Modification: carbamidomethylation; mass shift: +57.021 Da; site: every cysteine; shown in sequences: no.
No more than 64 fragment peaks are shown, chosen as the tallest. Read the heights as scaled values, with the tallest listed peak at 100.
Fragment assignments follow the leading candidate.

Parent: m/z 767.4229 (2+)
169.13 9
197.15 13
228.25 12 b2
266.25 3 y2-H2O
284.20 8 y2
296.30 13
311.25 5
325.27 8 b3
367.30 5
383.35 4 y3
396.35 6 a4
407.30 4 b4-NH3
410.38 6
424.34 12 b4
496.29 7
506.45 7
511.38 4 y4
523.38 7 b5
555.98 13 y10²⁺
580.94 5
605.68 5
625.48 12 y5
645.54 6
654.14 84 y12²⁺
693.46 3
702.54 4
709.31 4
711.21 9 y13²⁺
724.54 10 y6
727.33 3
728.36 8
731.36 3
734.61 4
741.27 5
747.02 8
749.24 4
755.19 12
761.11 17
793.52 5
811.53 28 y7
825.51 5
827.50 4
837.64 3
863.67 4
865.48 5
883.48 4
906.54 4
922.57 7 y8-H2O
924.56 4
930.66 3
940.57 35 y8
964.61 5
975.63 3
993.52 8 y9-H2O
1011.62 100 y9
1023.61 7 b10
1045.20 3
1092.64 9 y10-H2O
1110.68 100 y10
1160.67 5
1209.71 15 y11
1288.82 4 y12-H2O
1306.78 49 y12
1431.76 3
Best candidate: INPVVAESVNQVHK
Reliability: very high
PTMs: none | Intensity explained: 72% | Bonds covered: 12 of 13 | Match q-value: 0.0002 | Observed mass: 1532.831 Da | Residues the ladder does not order: H13-K14

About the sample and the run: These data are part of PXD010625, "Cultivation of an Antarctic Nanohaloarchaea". Digested with trypsin. Data were collected on Orbitrap Fusion Lumos. Fragments were measured at unit resolution, so match them within 0.5 m/z.